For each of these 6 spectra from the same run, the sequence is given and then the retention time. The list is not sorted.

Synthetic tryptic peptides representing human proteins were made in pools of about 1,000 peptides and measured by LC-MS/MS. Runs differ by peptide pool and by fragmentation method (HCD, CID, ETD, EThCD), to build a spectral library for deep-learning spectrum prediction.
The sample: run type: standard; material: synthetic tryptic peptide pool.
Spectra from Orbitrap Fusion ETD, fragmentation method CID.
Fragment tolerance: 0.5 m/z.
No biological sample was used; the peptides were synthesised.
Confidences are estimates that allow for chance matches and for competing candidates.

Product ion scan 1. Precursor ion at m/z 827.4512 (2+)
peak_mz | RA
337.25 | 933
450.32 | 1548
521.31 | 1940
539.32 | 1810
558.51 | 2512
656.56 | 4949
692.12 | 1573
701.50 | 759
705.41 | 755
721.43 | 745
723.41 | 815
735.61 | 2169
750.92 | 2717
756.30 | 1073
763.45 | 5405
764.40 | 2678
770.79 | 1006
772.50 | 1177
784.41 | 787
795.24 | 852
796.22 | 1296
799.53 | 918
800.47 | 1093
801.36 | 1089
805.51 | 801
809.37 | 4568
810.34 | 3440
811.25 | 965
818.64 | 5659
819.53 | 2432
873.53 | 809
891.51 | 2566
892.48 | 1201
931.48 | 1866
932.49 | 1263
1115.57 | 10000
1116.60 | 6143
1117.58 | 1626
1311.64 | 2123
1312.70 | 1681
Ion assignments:
y7: 763.45
y9 +PA: 931.48
y11 +PS: 1115.57
y11^2: 558.51
y13^2 +PV: 656.56
y14^2 +A: 692.12
y15^2 +S: 735.61
b6: 539.32
b8 +PS: 723.41
b10 +PA: 891.51
b6-H2O: 521.31
b8-H2O: 705.41
b10-H2O: 873.53
y13 or b14: 1311.64
p-H2O^2: 818.64
y7 13C: 764.40
b10 13C: 892.48
y9 13C: 932.49
y11 13C: 1116.60
Hits:
1) LASAPVPSPAPPPEAPR, very strong, 99%
Recorded at 31.3 min

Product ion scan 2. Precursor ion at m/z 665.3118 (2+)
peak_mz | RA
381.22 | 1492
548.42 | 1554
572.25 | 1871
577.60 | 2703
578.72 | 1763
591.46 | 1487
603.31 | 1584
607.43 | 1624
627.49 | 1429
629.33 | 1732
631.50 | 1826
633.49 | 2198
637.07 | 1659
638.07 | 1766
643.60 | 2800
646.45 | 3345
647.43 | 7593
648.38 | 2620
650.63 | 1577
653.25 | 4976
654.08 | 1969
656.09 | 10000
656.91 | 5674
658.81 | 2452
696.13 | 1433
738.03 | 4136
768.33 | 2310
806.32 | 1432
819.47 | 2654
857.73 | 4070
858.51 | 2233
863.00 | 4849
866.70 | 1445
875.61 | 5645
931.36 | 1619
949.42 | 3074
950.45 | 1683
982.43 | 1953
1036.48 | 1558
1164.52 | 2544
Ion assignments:
y3 +SQM[Oxidation]: 381.22
y6 +HSY: 768.33
y8 +TI: 982.43
y9^2 +L: 548.42
b8: 949.42
b9 +S: 1036.48
b10 +Q: 1164.52
p-H2O^2: 656.09
b8 13C: 950.45
Hits:
1) AYLTIHSYSQM[Oxidation], very strong, 99%
Recorded at 30.9 min

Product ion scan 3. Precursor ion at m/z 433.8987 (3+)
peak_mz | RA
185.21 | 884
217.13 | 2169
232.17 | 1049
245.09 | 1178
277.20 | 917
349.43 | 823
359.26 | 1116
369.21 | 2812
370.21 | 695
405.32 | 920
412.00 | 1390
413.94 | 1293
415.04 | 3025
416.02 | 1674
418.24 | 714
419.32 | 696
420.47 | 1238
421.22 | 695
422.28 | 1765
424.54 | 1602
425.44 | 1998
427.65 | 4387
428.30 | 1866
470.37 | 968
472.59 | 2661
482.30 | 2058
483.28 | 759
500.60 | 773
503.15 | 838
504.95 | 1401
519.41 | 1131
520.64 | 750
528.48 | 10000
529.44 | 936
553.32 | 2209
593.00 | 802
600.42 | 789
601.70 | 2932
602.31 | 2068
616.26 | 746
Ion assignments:
y2 +GR: 232.17
y3 +H: 369.21
y4 +L: 482.30
y5 +A: 553.32
y5^2: 277.20
y8^2 +SSL: 421.22
y10^2 +SQ: 528.48
y11^2 +F: 602.31
b2 +PF: 245.09
b6-H2O: 616.26
a2: 217.13
p-H2O^3: 427.65
y3 13C: 370.21
y4 13C: 483.28
Hits:
1) PFSQSSLALHGR, very strong, 99%
Recorded at 26.2 min

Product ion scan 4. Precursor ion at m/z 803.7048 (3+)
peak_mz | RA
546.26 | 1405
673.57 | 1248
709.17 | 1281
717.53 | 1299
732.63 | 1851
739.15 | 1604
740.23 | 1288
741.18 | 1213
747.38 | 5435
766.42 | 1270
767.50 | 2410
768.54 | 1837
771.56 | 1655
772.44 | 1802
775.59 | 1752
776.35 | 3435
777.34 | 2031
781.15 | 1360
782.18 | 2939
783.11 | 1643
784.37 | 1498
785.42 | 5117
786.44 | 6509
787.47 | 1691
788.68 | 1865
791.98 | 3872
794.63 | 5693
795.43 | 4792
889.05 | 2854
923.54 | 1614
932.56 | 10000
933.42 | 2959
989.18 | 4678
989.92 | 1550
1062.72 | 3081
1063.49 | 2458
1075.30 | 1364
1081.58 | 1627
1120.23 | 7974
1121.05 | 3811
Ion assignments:
y6: 776.35
y12^2: 739.15
y13^2 +G: 767.50
y15^2 +NE: 889.05
y17^2 +LS: 989.18
y18^2 +F: 1062.72
y19^2 +D: 1120.23
b7: 747.38
b13^2: 717.53
b18^2: 989.92
y4 or b5: 546.26
b17-H2O^2 or y16-H2O^2: 923.54
y16^2 or b17^2: 932.56
y6 13C: 777.34
Hits:
1) AVDFLSNEGHIYSTVDDDHFK, very strong, 99%
Recorded at 38.4 min

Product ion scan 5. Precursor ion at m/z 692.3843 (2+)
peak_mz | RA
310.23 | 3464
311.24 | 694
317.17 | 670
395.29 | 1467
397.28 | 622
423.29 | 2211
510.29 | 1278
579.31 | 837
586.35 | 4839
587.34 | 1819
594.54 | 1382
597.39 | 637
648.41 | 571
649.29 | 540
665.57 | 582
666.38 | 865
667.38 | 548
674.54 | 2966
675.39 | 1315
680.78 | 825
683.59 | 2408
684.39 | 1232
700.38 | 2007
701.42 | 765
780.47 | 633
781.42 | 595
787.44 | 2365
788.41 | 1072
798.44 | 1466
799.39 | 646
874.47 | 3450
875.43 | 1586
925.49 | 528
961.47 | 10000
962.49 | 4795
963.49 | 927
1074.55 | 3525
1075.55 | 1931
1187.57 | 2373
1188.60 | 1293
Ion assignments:
y3 +AAR: 317.17
y6 +PTA: 586.35
y7 +N: 700.38
y8 +S: 787.44
y9 +S: 874.47
y10 +S: 961.47
y11 +I: 1074.55
y12 +L: 1187.57
y12^2: 594.54
b3 +PVL: 310.23
b4 +I: 423.29
b5 +S: 510.29
b6 +S: 597.39
b8 +SN: 798.44
b6-H2O: 579.31
b7-H2O: 666.38
b8-H2O: 780.47
a4: 395.29
p-H2O^2: 683.59
y6 13C: 587.34
y7 13C: 701.42
y8 13C: 788.41
b8 13C: 799.39
y9 13C: 875.43
y10 13C: 962.49
y11 13C: 1075.55
y12 13C: 1188.60
Hits:
1) PVLISSSNPTAAAR, very strong, 99%
Recorded at 29.0 min

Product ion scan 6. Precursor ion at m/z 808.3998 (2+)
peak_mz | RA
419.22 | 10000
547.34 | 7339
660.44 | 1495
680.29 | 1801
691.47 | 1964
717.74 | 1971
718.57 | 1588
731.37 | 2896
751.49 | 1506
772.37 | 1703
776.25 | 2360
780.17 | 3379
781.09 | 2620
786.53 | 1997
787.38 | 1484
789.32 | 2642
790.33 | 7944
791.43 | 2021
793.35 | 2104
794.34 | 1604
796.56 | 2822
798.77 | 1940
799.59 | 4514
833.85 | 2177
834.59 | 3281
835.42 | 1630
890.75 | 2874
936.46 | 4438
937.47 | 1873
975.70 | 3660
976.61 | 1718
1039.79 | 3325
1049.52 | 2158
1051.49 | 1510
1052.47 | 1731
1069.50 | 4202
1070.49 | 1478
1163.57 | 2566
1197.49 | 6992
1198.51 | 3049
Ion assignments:
y3 +PFR: 419.22
y4 +Q: 547.34
y5 +I: 660.44
y6 +E: 789.32
y7 +M[Oxidation]: 936.46
y8 +I: 1049.52
y9 +N: 1163.57
y11^2 +AF: 691.47
b6: 680.29
b9 +M[Oxidation]EI: 1069.50
b10 +Q: 1197.49
y6-NH3: 772.37
b9-H2O: 1051.49
b9-NH3: 1052.47
p-H2O^2: 799.59
y7 13C: 937.47
b9 13C: 1070.49
b10 13C: 1198.51
Hits:
1) SFAFNIM[Oxidation]EIQPFR, very strong, 99%
Recorded at 51.2 min